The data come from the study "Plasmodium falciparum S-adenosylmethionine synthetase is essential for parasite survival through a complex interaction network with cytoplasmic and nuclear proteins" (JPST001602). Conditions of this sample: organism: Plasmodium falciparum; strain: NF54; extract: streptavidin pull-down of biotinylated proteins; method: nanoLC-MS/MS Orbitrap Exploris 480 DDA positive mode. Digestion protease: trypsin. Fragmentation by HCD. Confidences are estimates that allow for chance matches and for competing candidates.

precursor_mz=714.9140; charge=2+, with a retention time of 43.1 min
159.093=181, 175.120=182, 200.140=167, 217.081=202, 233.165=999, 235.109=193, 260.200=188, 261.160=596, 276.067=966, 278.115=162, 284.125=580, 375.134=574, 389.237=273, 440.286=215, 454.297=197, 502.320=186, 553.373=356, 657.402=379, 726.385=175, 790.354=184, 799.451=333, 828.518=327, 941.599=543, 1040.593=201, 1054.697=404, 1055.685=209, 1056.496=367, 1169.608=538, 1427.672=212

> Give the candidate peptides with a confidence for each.
DC[+57.0215]VILLNVLIEK
Estimated confidence: 99%

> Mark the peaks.
389.237,y3
502.320,y4
828.518,y7
941.599,y8
1054.697,y9
657.402,y11^2+
276.067,b2
375.134,b3
1040.593,b9
440.286,internal-LLNV

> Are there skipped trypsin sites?
No missed cleavages.

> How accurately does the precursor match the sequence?
Compared with the calculated m/z (714.9102), the error amounts to +5.4 ppm.

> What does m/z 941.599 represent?
The peak at m/z 941.599 belongs to y8, i.e. the last 8 residues (LLNVLIEK), charge 1+.

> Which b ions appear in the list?
b2, b3 and b9.